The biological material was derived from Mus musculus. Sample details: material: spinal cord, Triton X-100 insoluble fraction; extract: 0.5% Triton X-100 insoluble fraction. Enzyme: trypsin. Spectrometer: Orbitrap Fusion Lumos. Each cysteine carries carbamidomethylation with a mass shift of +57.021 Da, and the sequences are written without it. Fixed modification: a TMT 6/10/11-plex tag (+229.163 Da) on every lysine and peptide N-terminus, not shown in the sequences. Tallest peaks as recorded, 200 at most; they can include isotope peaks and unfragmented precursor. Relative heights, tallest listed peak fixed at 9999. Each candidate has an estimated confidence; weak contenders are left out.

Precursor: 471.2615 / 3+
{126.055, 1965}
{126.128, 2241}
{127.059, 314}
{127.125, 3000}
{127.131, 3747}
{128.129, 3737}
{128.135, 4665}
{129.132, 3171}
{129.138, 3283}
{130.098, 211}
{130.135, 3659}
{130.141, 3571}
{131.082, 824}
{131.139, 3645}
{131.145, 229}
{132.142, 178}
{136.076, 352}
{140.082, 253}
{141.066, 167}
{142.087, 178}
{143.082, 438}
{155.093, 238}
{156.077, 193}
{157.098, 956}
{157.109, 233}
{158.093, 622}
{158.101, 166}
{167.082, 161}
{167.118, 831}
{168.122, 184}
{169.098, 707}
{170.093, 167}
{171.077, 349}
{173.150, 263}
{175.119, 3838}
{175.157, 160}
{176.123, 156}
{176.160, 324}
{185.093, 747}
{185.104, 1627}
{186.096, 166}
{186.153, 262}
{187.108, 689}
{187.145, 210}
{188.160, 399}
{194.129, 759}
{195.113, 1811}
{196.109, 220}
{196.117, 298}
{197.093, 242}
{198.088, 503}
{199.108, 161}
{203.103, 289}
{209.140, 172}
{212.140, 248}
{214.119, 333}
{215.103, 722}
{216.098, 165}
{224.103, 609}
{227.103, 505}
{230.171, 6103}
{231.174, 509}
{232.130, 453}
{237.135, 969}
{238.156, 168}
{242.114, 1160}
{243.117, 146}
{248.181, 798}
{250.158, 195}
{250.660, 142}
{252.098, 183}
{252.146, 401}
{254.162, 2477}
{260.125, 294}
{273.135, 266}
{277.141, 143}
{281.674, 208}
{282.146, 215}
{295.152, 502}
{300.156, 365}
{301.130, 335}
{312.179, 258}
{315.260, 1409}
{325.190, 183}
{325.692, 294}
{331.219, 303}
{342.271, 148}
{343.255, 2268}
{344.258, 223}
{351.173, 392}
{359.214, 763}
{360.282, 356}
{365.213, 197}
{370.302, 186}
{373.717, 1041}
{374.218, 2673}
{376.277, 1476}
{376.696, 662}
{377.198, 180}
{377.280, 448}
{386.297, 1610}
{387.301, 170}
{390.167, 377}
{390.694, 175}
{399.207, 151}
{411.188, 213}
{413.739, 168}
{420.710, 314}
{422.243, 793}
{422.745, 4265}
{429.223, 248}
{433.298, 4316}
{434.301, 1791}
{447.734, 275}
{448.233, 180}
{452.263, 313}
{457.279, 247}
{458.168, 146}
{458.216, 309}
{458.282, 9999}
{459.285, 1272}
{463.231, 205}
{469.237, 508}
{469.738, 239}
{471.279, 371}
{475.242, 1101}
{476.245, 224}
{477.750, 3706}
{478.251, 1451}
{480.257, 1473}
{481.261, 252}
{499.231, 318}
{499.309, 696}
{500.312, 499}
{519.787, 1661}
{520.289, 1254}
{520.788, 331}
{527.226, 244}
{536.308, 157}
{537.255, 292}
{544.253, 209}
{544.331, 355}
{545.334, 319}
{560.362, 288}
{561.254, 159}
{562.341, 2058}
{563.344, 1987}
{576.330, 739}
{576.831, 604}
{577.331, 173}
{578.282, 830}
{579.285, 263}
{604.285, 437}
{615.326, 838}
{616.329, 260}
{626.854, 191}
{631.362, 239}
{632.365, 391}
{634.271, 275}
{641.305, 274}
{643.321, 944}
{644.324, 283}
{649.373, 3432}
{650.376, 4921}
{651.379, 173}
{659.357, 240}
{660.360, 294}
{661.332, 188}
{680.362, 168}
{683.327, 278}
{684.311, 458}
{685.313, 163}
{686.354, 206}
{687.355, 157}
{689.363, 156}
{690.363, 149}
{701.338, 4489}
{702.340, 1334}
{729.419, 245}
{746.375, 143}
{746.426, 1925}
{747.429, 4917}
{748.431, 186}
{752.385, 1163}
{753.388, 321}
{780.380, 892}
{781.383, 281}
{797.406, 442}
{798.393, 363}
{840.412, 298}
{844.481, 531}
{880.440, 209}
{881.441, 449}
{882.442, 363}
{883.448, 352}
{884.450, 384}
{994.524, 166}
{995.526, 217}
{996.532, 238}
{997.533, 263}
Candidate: LDPRPEYHR [99%]
PTMs: only the fixed ones
Error: +3.9 ppm
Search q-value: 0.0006
Precursor neutral mass: 1410.763 Da
Ion assignments: reporter 126.128; reporter 127.125; reporter 127.131; reporter 128.129; reporter 128.135; reporter 129.132; reporter 129.138; reporter 130.135; reporter 130.141; reporter 131.139; reporter 131.145; reporter isotope 132.142; imm. Y 136.076; y1-H2O 157.109; y1-NH3 158.093; y1 175.119; y1 isotope 176.123; tag ion 230.171; tag ion isotope 231.174; y2-NH3 295.152; y2 312.179; a1 315.260; b1 343.255; b1 isotope 344.258; y5^2+ 351.173; int(PEY) 390.167; y6-NH3^2+ 420.710; y6^2+ 429.223; y3-NH3 458.216; b2 458.282; b2 isotope 459.285; y7-NH3^2+ 469.237; y7-NH3^2+ isotope 469.738; y3 475.242; y3 isotope 476.245; y7^2+ 477.750; y7^2+ isotope 478.251; int(PRPE) 480.257; int(PRPE) isotope 481.261; int(PEYH) 527.226; y4 604.285; int(PRPEY) 643.321; int(PRPEY) isotope 644.324; y5-H2O 683.327; y5-NH3 684.311; y5-NH3 isotope 685.313; y5 701.338; y5 isotope 702.340; int(PRPEYH) 780.380; int(PRPEYH) isotope 781.383; y6-NH3 840.412